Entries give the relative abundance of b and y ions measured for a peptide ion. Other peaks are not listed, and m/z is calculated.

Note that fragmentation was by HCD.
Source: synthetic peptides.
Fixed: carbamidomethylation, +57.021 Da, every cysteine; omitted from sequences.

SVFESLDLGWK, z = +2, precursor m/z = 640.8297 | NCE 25
(147.113 60) = y1,
(187.108 619) = b2,
(333.192 40) = y2,
(334.176 180) = b3,
(390.214 120) = y3,
(463.219 80) = b4,
(503.298 120) = y4,
(547.779 689) = y9++,
(550.251 20) = b5,
(597.314 20) = y10++,
(618.325 160) = y5,
(731.409 150) = y6,
(778.362 20) = b7,
(818.441 799) = y7,
(947.483 430) = y8,
(1094.552 999) = y9

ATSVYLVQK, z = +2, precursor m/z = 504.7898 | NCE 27
(147.113 80) = y1,
(173.092 430) = b2,
(260.124 40) = b3,
(275.171 130) = y2,
(325.697 50) = y5++,
(359.193 20) = b4,
(374.240 140) = y3,
(375.231 30) = y6++,
(418.747 30) = y7++,
(469.271 40) = y8++,
(487.324 150) = y4,
(650.387 879) = y5,
(749.456 270) = y6,
(836.488 999) = y7,
(937.535 50) = y8

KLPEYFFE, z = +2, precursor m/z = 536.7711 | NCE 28
(148.060 989) = y1,
(242.186 220) = b2,
(295.129 999) = y2,
(389.710 50) = b6++,
(442.197 50) = y3,
(468.282 80) = b4,
(605.261 50) = y4,
(631.345 370) = b5,
(778.413 959) = b6,
(831.356 180) = y6,
(925.482 340) = b7

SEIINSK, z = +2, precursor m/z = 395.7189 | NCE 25
(147.113 20) = y1,
(217.082 549) = b2,
(234.145 80) = y2,
(287.682 40) = y5++,
(330.166 60) = b3,
(348.188 210) = y3,
(443.250 10) = b4,
(461.272 400) = y4,
(574.356 999) = y5,
(703.398 50) = y6

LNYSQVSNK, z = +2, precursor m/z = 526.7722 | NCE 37
(147.113 210) = y1,
(228.134 999) = b2,
(261.156 360) = y2,
(348.188 989) = y3,
(391.198 70) = b3,
(447.256 519) = y4,
(478.230 90) = b4,
(575.315 220) = y5,
(662.347 759) = y6,
(825.410 689) = y7,
(939.453 330) = y8

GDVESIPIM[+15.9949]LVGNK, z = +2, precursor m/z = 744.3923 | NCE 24
(147.113 10) = y1,
(272.124 90) = b3,
(318.177 90) = y3,
(401.167 70) = b4,
(417.246 30) = y4,
(444.255 40) = y8++,
(488.199 90) = b5,
(530.330 20) = y5,
(601.283 110) = b6,
(677.365 20) = y6,
(887.502 999) = y8,
(1000.586 70) = y9,
(1087.618 120) = y10,
(1216.661 40) = y11

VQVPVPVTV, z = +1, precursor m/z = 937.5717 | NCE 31
(219.134 180) = y2,
(228.134 519) = b2,
(318.202 20) = y3,
(327.203 290) = b3,
(415.255 999) = y4,
(424.255 210) = b4,
(514.324 20) = y5,
(523.324 90) = b5,
(611.376 270) = y6,
(620.377 20) = b6,
(710.445 60) = y7,
(719.445 20) = b7,
(820.493 10) = b8

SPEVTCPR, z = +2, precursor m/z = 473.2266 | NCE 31
(175.119 30) = y1,
(185.092 400) = b2,
(267.129 40) = y4++,
(272.172 180) = y2,
(314.135 400) = b3,
(413.203 70) = b4,
(429.711 899) = y7++,
(432.202 170) = y3,
(514.251 20) = b5,
(533.250 999) = y4,
(632.318 879) = y5,
(761.361 969) = y6,
(771.334 20) = b7,
(858.414 60) = y7

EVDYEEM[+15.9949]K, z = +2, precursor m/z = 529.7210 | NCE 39
(147.113 392) = y1,
(229.118 157) = b2,
(294.148 999) = y2,
(423.191 333) = y3,
(552.233 705) = y4,
(715.297 313) = y5,
(830.324 392) = y6

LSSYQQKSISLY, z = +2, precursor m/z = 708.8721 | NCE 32
(182.081 959) = y1,
(201.123 999) = b2,
(288.155 160) = b3,
(295.165 549) = y2,
(382.197 70) = y3,
(418.219 30) = b7++,
(451.219 60) = b4,
(461.735 90) = b8++,
(483.766 10) = y8++,
(495.281 60) = y4,
(518.277 20) = b9++,
(561.793 70) = b10++,
(579.277 160) = b5,
(582.313 10) = y5,
(707.336 220) = b6,
(710.408 250) = y6,
(835.431 260) = b7,
(838.467 140) = y7,
(922.463 480) = b8,
(966.525 110) = y8,
(1035.547 140) = b9,
(1122.579 250) = b10,
(1129.589 40) = y9,
(1216.621 70) = y10,
(1235.663 20) = b11,
(1303.653 40) = y11